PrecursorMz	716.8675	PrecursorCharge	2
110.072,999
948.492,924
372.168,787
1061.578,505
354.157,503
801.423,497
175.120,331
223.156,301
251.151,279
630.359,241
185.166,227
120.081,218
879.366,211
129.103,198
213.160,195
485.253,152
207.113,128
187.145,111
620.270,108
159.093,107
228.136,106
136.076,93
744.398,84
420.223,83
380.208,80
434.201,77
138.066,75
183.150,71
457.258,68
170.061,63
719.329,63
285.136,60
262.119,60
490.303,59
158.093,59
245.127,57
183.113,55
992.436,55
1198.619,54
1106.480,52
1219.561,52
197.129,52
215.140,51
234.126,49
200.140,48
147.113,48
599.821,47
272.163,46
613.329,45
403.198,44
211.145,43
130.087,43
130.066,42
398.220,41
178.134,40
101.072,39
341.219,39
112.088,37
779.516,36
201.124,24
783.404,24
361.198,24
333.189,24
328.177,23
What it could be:
#1 SFHLFGNPISASR (confident, 99%)
Mods: none; Monoisotopic mass: 1431.7259 Da; Matched intensity: 72%; Bond coverage: 9 of 12; Source protein: Pentafunctional AROM polypeptide (aro-1, Q8X071); Protein's organism: Neurospora crassa; Residues whose order the peaks leave open: S1-F2, P8-I9, A11-S12
Interpreted peaks:
- y1, 175.120
- y3, 333.189
- y4, 420.223
- y6, 630.359
- y7, 744.398
- y8, 801.423
- y9, 948.492
- y10, 1061.578
- y11 2+, 599.821
- b3, 372.168
- b4, 485.253
- y1-NH3, 158.093
- y2-NH3, 245.127
- y4-NH3, 403.198
- y6-NH3, 613.329
- b3-H2O, 354.157
- a2, 207.113
- a4, 457.258
- int(IS-H2O), 183.113
- int(PI-CO), 183.150
- int(IS), 201.124
- int(PI), 211.145
- int(HL-CO), 223.156
- int(HL), 251.151
- int(ISA), 272.163
- int(FH), 285.136
- int(FHL), 398.220
- imm H, 110.072
- imm R-NH3, 112.088
- imm F, 120.081

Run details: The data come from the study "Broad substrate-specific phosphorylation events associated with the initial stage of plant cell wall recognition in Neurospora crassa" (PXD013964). Sample species: Neurospora crassa. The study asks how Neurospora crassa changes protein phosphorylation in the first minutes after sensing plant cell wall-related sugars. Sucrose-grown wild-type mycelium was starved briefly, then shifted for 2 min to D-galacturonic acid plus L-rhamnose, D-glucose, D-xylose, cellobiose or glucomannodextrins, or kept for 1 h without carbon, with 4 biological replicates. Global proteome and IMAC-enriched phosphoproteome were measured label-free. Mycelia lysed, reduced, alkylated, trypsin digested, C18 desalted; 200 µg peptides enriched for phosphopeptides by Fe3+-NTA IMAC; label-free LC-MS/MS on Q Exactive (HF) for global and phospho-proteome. Conditions of this sample: strain: FGSC 2489; genotype: wild type; medium: Vogel's salts, pre-grown on 2% sucrose; treatment: cellobiose; dose: 0.5%; time: 2 minute. Proteolysis was carried out with trypsin.